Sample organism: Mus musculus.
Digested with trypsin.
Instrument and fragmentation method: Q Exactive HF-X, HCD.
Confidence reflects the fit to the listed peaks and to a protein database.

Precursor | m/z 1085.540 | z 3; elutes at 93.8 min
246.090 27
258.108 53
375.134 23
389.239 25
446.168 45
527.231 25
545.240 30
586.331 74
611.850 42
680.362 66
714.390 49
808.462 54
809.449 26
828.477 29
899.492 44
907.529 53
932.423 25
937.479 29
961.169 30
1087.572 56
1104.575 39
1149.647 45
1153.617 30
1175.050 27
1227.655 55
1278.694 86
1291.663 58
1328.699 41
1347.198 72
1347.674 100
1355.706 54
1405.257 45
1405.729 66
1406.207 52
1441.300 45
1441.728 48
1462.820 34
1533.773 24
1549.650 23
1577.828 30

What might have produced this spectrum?
GMGEAVQEFVDKEEKDAIEELVKYQLEK (prob. 99%)

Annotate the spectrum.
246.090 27 b_3
258.108 53 QE internal
375.134 23 b_4
389.239 25 y_3
446.168 45 b_5
527.231 25 b_6-H2O
545.240 30 b_6
586.331 74 unassigned
611.850 42 unassigned
680.362 66 y_5
714.390 49 unassigned
808.462 54 y_6
809.449 26 unassigned
828.477 29 unassigned
899.492 44 unassigned
907.529 53 y_7
932.423 25 b_17^2
937.479 29 unassigned
961.169 30 unassigned
1087.572 56 unassigned
1104.575 39 unassigned
1149.647 45 y_9
1153.617 30 y_19^2
1175.050 27 unassigned
1227.655 55 unassigned
1278.694 86 y_10
1291.663 58 y_21^2
1328.699 41 unassigned
1347.198 72 y_22-NH3^2
1347.674 100 unassigned
1355.706 54 y_22^2
1405.257 45 unassigned
1405.729 66 unassigned
1406.207 52 unassigned
1441.300 45 unassigned
1441.728 48 unassigned
1462.820 34 y_12
1533.773 24 y_26^2
1549.650 23 unassigned
1577.828 30 y_13

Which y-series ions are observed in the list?
y3, y5, y6, y7, y9, y10, y12, y13, y19, y21, y22 and y26.

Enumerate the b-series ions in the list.
b3, b4, b5, b6 and b17.